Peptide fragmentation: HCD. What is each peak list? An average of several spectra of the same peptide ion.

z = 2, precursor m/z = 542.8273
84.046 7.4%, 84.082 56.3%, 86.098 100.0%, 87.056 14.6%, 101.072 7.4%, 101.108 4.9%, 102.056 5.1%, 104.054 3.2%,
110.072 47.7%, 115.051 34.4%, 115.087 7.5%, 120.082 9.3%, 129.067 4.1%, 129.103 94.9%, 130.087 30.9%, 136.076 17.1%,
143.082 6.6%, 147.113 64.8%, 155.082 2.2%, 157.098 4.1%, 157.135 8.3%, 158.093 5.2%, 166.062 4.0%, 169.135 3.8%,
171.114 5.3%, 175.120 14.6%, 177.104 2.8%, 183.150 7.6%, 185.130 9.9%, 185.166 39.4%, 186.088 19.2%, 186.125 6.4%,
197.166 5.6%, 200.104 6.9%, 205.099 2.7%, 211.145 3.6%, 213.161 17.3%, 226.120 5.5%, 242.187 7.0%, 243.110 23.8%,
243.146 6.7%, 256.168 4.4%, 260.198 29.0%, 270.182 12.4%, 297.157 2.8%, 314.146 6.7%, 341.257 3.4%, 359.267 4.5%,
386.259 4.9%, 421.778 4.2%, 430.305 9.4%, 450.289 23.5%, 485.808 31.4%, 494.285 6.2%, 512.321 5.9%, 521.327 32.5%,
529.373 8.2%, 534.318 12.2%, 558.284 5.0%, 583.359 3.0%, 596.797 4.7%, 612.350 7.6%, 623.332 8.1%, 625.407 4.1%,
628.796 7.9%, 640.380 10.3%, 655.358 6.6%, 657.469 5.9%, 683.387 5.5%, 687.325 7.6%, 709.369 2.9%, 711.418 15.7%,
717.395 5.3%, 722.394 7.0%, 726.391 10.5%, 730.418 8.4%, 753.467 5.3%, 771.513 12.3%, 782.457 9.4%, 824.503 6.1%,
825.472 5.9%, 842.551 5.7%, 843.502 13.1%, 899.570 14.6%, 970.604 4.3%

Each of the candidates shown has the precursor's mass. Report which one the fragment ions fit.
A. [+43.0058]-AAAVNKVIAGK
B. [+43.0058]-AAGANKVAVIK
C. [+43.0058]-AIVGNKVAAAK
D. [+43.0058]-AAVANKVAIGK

Candidate B: [+43.0058]-AAGANKVAVIK. Count of matched b and y ions: 7 for A, 20 for B, 4 for C and 7 for D.

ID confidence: 99%
Peak annotations: 84.082 Imm-K-NH3, 86.098 Imm-L/I, 87.056 a1, 101.072 int AG-CO, 101.108 Imm-K, 115.051 b1, 129.067 int AG, 129.103 y1-H2O, 130.087 y1-NH3, 147.113 y1, 158.093 a2, 171.114 int VA, 185.166 int VI-CO, 186.088 b2, 200.104 int AGA, 213.161 int VI, 242.187 y2-H2O, 243.110 b3, 243.146 int NK, 260.198 y2, 270.182 int VAV, 314.146 b4, 341.257 y3-H2O, 359.267 y3, 386.259 y7²⁺, 421.778 y8²⁺, 430.305 y4, 450.289 y9²⁺, 485.808 y10²⁺, 529.373 y5, 534.318 prec-NH3²⁺, 655.358 b7, 657.469 y6, 709.369 b8-NH3, 726.391 b8, 771.513 y7, 842.551 y8, 899.570 y9, 970.604 y10